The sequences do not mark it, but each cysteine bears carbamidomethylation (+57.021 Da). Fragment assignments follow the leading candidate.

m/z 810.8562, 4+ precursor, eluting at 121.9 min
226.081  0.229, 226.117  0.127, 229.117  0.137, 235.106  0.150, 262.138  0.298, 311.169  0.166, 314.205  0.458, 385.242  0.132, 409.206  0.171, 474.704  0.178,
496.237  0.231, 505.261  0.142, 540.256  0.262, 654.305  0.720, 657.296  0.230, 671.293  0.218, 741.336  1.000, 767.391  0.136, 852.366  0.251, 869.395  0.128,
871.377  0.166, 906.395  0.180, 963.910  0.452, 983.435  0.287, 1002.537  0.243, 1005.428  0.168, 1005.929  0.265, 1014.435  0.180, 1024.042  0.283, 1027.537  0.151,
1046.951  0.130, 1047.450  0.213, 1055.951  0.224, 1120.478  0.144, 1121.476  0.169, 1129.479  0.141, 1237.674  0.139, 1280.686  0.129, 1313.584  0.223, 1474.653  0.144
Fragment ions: int SF 235.11 | y_2 262.14 | y_3 409.21 | y_4 496.24 | b_5 540.26 | y_6 654.31 | b_6 671.29 | y_7 741.34 | y_8-NH3 852.37 | y_8 869.40 | b_15(2+) 906.40 | b_16(2+) 963.91 | y_9 983.44 | b_17-H2O(2+) 1005.43 | b_17-NH3(2+) 1005.93 | b_17(2+) 1014.44 | b_18-H2O(2+) 1055.95 | b_19-H2O(2+) 1120.48 | b_19(2+) 1129.48 | b_12 1474.65
ID: MTVAHMWFDNQIHEADTTENQSGTSFDK, strong
Elemental formula: C138H202N38O49S2; Bonds covered: 13 of 27; Protein: Sodium/potassium-transporting ATPase subunit alpha (ATP1A1, A0A671YXF5); Protein positions: 385-412; Protein's organism: Sparus aurata; Observed mass: 3239.396 Da

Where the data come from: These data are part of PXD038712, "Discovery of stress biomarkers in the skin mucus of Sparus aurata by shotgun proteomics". Taxonomy: Sparus aurata. For digestion, trypsin was used. What were the spectra measured on? Q Exactive.